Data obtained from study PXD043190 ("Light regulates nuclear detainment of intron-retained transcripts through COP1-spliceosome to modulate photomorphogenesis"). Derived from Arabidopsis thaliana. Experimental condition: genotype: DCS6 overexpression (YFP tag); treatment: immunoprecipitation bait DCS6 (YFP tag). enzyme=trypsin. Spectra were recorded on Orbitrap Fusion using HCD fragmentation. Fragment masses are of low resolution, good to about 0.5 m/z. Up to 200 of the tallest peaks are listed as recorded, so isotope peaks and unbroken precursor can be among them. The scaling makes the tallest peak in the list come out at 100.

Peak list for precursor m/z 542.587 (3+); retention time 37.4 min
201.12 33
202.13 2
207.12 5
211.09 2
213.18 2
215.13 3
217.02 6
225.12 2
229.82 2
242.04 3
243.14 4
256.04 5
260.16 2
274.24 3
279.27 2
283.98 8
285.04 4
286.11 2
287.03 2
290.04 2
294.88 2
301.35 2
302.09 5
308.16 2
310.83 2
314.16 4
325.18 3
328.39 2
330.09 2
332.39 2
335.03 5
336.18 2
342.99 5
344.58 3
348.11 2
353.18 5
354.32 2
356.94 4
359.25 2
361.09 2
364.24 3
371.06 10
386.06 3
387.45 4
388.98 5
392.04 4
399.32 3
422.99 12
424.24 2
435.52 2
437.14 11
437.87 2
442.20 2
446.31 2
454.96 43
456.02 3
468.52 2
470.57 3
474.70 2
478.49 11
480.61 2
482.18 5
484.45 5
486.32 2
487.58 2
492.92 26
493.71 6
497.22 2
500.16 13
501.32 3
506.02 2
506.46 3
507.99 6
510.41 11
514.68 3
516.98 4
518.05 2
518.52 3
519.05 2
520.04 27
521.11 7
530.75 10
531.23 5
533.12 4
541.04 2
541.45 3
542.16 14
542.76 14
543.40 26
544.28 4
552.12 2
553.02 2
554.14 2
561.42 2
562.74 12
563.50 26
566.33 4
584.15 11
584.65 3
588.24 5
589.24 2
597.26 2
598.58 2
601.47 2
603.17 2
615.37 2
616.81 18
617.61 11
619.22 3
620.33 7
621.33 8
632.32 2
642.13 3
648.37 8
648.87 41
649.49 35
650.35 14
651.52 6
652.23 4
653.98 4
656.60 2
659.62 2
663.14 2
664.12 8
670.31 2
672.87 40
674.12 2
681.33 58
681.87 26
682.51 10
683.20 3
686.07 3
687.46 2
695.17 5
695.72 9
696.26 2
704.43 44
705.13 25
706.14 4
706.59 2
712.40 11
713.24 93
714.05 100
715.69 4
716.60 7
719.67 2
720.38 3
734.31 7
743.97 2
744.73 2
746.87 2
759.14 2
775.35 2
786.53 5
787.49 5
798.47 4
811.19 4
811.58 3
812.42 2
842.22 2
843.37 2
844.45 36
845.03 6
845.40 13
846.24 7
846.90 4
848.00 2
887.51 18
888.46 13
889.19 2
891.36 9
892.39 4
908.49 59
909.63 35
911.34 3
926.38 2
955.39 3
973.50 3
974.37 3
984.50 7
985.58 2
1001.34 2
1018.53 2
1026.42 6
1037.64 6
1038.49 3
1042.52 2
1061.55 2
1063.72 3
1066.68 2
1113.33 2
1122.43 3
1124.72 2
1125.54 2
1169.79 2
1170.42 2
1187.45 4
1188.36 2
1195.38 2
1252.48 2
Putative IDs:
1. SIEGDSEPVKM[Oxidation]FDR	99%
Elemental formula: C68H108N18O26S
Theoretical neutral mass: 1624.7403 Da
Explained intensity: 27%
Bonds covered: 7 of 13
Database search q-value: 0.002
Precursor neutral mass: 1624.739 Da
Specificity: one end was not made by the enzyme
Order not fixed by the main ion series: S1-I2, G4-D5, S6-E7, P8-V9, F12-R14
Peaks accounted for:
437.14	y3
584.15	y4
712.40	y5
908.49	y7
454.96	y7++
562.74	y9++
648.87	y11++
713.24	y12++
201.12	b2
1042.52	b10
891.36	y7-NH3
510.41	y8-H2O++
704.43	y12-H2O++
892.39	y7-NH3 13C
909.63	y7 13C